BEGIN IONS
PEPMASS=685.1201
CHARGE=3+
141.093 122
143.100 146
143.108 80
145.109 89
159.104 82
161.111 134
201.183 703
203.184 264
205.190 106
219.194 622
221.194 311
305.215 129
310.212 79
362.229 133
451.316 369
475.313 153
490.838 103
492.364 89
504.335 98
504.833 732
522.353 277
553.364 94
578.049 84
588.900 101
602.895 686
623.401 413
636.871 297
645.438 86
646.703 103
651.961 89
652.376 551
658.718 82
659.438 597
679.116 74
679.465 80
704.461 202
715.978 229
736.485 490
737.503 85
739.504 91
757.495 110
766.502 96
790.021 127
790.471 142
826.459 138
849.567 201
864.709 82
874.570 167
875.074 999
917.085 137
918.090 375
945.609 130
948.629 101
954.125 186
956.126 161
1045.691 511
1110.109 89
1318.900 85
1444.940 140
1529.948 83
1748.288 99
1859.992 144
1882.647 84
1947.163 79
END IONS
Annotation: 305.215 [cleaved tag] | 310.212 [internal PVI] | 362.229 [b1] | 451.316 [y1] | 475.313 [b2] | 504.833 [b4(2+)] | 522.353 [y2] | 553.364 [b5(2+)] | 602.895 [b6(2+)] | 623.401 [y3] | 659.438 [b7(2+)] | 679.116 [precursor-H2O(3+)] | 715.978 [b8(2+)] | 736.485 [y4] | 739.504 [y8(2+)] | 757.495 [b9-H2O(2+)] | 766.502 [b9(2+)] | 790.021 [y9(2+)] | 849.567 [y5] | 948.629 [y6] | 1045.691 [y7]
Top hit: [iTRAQ8plex]-GITK[iTRAQ8plex]PVIITAK[iTRAQ8plex]
Posterior probability: 99%
Alternatives: none found
Mods: an iTRAQ 8-plex tag on the N-terminus, an iTRAQ 8-plex tag on K4 and an iTRAQ 8-plex tag on K11 | Theoretical neutral mass: 2052.3439 Da | Intensity explained: 41% | Bonds covered: 10 of 10

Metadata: The sample is from Phaeodactylum tricornutum. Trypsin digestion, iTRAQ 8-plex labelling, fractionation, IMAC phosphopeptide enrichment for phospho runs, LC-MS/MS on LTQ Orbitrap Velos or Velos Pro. The sample: material: cells; fraction: fraction 1. Note that the instrument was LTQ Orbitrap Velos.